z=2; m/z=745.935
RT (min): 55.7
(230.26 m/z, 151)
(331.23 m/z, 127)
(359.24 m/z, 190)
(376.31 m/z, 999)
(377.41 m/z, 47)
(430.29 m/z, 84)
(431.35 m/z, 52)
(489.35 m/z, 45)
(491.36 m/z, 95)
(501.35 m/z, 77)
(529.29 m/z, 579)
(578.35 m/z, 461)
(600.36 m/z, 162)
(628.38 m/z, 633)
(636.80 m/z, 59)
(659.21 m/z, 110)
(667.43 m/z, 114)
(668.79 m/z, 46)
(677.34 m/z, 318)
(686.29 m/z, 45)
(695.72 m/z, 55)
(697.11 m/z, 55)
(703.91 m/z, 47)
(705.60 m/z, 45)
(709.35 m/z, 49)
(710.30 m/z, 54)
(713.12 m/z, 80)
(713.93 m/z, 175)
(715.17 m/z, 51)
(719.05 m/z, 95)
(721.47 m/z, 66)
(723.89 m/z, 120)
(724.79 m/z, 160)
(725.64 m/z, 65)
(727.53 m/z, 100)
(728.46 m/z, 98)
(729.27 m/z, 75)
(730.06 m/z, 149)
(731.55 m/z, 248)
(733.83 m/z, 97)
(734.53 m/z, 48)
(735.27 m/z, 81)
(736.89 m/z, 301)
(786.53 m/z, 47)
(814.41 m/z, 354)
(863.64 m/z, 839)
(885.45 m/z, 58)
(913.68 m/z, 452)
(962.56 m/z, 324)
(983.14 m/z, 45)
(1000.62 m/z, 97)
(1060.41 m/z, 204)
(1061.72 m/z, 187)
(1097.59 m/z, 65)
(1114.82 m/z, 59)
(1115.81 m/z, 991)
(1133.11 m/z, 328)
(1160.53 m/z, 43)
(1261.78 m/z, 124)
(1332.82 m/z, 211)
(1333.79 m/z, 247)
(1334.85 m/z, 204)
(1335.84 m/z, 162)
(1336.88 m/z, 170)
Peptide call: [TMT6plex]-EK[Acetyl]VWVSDK[TMT6plex]
Assignment confidence: 99%
Mods: a TMT 6/10/11-plex tag on the N-terminus, acetylation on K2 and a TMT 6/10/11-plex tag on K8; Calculated monoisotopic mass: 1489.8546 Da; Explained intensity: 61%; Backbone bonds with an ion: 7 of 7; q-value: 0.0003
Fragment assignments:
y1 376.31
b7 1115.81
y5 863.64
b3 628.38
b2 529.29
y3 578.35
b5 913.68
b4 814.41
y6 962.56
y4 677.34
precursor-H2O(2+) 736.89
b1 359.24
a3 600.36
a1 331.23
b6 1000.62
y2 491.36
a2 501.35
b7-H2O 1097.59
y7-H2O 1114.82
a4 786.53
y1 13C 377.41

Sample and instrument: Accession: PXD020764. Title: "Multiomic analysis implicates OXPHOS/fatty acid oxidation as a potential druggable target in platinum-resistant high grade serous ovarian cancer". Organism of origin: Homo sapiens. Sample conditions: material: cells; health: high grade serous ovarian cancer; extract: acetyl-lysine peptide enrichment (acetylome); multiplexed conditions: cell line pairs (platinum-sensitive and resistant), carboplatin 8 h, 24 h or vehicle, plus bridge channel. Peptides were produced with trypsin as the protease. How were the spectra acquired? On Orbitrap Fusion, using CID. Low-resolution MS/MS; allow 0.5 m/z on fragment masses.